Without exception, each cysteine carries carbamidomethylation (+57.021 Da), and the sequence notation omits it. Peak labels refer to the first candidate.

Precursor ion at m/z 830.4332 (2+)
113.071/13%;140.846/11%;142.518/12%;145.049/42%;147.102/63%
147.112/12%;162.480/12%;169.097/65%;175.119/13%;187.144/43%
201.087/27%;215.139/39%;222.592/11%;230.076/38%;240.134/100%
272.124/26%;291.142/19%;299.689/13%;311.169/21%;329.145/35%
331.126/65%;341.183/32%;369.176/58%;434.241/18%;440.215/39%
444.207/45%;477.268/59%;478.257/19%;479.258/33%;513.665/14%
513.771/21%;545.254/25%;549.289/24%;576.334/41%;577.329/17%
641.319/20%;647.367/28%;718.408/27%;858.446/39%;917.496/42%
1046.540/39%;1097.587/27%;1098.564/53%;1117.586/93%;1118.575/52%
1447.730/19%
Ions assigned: y1 +K 147.11, y5 477.27, y6 +V 576.33, y7 +A 647.37, y8 +A 718.41, y10 +AQ 917.50, y11 +E 1046.54, y12 +A 1117.59, b2 +LT 215.14, b4 +ND 444.21, b3-H2O 311.17, a2 187.14, internal AEA 272.12, internal NDV 329.15, internal TND 331.13
Possible peptides: {"LTNDVAEAQAAVGTTAK": 0.99}
Modified residues: none
Molecular formula: C69H118N20O27
Calculated mass: 1658.8475 Da
Mass error: +2.6 ppm
Explained intensity: 39%
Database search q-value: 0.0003
Source protein: Flagellar associated protein (CHLRE_02g077600v5, A0A2K3E0D7)
Position in protein: 1217-1233
Order not fixed by the main ion series: L1-T2, N3-D4, A8-Q9, G13-A16

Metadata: The sample material stems from Chlamydomonas reinhardtii. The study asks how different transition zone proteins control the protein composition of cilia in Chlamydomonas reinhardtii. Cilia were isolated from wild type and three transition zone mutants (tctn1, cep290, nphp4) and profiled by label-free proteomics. Recorded for this sample: strain: 21gr (CC-1690, mt+); genotype: wild type; material: cilia. The sample was digested using trypsin. Spectra from Q Exactive HF, fragmentation method HCD.